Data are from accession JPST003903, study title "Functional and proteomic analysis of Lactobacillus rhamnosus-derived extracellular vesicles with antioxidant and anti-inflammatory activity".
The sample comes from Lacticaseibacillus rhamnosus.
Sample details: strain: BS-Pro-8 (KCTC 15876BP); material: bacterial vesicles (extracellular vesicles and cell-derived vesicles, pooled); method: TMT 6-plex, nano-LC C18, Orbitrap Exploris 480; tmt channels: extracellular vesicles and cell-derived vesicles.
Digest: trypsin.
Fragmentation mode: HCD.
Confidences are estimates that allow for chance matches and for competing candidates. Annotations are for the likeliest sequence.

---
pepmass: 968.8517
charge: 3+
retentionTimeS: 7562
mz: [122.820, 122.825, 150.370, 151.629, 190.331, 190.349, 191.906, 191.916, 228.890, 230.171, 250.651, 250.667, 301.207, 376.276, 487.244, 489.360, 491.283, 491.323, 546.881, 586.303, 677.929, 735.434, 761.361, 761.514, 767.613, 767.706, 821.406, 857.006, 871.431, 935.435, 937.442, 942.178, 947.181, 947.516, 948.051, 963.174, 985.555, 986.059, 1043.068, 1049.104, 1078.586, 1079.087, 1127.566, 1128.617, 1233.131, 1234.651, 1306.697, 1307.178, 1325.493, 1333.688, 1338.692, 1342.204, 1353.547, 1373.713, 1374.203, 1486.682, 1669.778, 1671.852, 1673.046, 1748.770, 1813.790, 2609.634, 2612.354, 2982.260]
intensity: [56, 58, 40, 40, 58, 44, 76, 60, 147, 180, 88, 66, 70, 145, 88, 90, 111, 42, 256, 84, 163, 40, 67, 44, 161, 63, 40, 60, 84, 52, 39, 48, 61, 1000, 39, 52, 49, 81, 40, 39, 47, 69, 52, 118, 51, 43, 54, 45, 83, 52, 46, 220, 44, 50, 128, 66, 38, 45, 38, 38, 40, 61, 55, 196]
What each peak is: 376.276 = y1 +K(+229.16); 489.360 = y2 +I; 546.881 = y5++ +K(+229.16)FV; 677.929 = y7++ +FD; 857.006 = y11++; 985.555 = y13++ +EQ; 1043.068 = y14++ +D; 1078.586 = y15++ +A; 301.207 = b1 +(+229.16)-A; 935.435 = b7; 586.303 = b4-CH4SO; 871.431 = b7-CH4SO; 1486.682 = b13-CH4SO; 947.516 = prec-CH4SO+++; 963.174 = prec-NH3+++; 230.171 = tag ion; 986.059 = y13++ isotope; 1079.087 = y15++ isotope
Leading candidate: (+229.16)-AM(+15.99)SDVADEQSGVDFDK(+229.16)FVIK(+229.16)
Estimated confidence: very strong, 99%
Mods: a TMT 6/10/11-plex tag on the N-terminus, oxidation on M2, a TMT 6/10/11-plex tag on K16 and a TMT 6/10/11-plex tag on K20
Monoisotopic mass: 2903.5195 Da
Mass error: +4.7 ppm
Backbone bonds with an ion: 9 of 19